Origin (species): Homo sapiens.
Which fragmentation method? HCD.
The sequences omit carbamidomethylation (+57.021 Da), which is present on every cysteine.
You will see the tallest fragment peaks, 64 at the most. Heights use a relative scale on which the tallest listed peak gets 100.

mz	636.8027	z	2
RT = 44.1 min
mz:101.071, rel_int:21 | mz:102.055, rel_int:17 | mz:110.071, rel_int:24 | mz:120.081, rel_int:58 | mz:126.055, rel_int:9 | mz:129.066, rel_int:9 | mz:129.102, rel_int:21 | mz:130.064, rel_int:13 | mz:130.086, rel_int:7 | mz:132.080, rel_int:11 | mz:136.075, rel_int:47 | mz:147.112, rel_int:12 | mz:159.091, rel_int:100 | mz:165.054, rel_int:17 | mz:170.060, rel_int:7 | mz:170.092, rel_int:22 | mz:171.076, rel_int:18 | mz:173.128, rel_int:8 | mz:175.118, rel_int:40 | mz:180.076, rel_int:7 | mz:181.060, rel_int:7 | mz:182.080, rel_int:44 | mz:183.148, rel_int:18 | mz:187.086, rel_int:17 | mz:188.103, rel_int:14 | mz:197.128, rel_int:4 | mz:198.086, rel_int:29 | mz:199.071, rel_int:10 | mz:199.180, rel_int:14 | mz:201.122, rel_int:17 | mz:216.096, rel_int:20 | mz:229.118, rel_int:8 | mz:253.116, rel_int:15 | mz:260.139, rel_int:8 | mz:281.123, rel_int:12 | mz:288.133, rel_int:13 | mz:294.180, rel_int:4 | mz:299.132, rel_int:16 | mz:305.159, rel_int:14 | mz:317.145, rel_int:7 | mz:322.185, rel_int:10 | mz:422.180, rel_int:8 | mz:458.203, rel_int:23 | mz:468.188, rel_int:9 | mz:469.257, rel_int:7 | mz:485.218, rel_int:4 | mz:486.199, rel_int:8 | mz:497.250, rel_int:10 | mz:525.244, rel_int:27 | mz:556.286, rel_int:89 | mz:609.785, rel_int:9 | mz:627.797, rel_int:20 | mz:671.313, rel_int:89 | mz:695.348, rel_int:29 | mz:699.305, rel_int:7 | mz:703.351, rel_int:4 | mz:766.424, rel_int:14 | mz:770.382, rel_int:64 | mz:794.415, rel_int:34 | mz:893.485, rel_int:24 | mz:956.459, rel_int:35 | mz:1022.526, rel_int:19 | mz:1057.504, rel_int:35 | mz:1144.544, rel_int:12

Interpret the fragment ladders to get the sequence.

Given a precursor m/z of 636.8027 and a charge of 2+, the neutral mass equals 1271.591 Da.

y series | from C-terminus | start H2O + H+ (19.018):
y1 175.118: +156.100 = R
y2 322.185: +147.067 = F
y3 469.257: +147.072 = F
y4 556.286: +87.029 = S
y5 671.313: +115.027 = D
y6 770.382: +99.069 = V
y7 956.459: +186.077 = W
y8 1057.504: +101.045 = T
y9 1144.544: +87.040 = S
Subtract the last y ion from the whole peptide (MH+): 128.05 = Q

b series, N-terminal end first, starting from the mass of a proton (1.007):
b2 216.096: +215.089 = tentatively N + T, or Q + S, order unknown
b3 317.145: +101.049 = T

Spectrum assigned to QSTWVDSFFR (calc. 1271.593 Da).

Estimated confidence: very high
Fragment matches:
| m/z | ion |
|---|---|
| 101.071 | a1 |
| 120.081 | imm F |
| 159.091 | imm W |
| 175.118 | y1 |
| 188.103 | a2 |
| 198.086 | b2-18 |
| 199.071 | b2-17 |
| 216.096 | b2 |
| 260.139 | int. TW-28 |
| 288.133 | int. TW |
| 299.132 | b3-18 |
| 305.159 | y2-17 |
| 317.145 | b3 |
| 322.185 | y2 |
| 469.257 | y3 |
| 485.218 | b4-18 |
| 486.199 | b4-17 |
| 556.286 | y4 |
| 627.797 | precursor-18(2+) |
| 671.313 | y5 |
| 699.305 | b6-18 |
| 770.382 | y6 |
| 956.459 | y7 |
| 1057.504 | y8 |
| 1144.544 | y9 |